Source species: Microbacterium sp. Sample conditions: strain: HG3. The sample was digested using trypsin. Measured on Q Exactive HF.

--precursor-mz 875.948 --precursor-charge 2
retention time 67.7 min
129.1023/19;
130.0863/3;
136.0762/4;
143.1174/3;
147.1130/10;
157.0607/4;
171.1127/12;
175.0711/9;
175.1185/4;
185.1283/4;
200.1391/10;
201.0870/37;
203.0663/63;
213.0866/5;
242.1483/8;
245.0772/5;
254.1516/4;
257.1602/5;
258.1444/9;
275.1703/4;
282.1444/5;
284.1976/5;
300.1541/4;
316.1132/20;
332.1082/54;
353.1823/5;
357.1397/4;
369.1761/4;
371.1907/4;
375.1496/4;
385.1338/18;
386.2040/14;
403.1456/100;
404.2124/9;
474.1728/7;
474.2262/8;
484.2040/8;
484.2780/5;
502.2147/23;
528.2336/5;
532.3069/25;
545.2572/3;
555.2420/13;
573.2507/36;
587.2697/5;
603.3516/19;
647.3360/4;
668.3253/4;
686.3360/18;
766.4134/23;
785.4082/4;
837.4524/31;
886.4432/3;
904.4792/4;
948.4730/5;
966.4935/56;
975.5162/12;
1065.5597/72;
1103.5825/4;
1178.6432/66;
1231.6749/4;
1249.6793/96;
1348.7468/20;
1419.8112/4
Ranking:
1. SDEAVALVEAYAKEQK, probability 99%
Calculated mass: 1749.8785 Da | Share of listed intensity explained: 91% | Backbone bonds with an ion: 14 of 15 | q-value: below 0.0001 | Precursor neutral mass: 1749.881 Da
Fragment annotation:
147.11  y1
275.17  y2
404.21  y3
532.31  y4
603.35  y5
766.41  y6
837.45  y7
966.49  y8
1065.56  y9
1178.64  y10
1249.68  y11
1348.75  y12
203.07  b2
332.11  b3
403.15  b4
502.21  b5
573.25  b6
686.34  b7
785.41  b8
129.10  y1-H2O
130.09  y1-NH3
257.16  y2-H2O
258.14  y2-NH3
386.20  y3-H2O
948.47  y8-H2O
1231.67  y11-H2O
385.13  b4-H2O
484.20  b5-H2O
555.24  b6-H2O
668.33  b7-H2O
175.07  a2
375.15  a4
545.26  a6
143.12  AV-CO internal
171.11  AV internal
185.13  AL internal
200.14  AK internal
201.09  EA internal
242.15  AVA internal
245.08  DE internal
282.14  EAV-H2O internal
284.20  VAL internal
300.15  EAV internal
316.11  DEA internal
371.19  EAVA internal
136.08  imm(Y)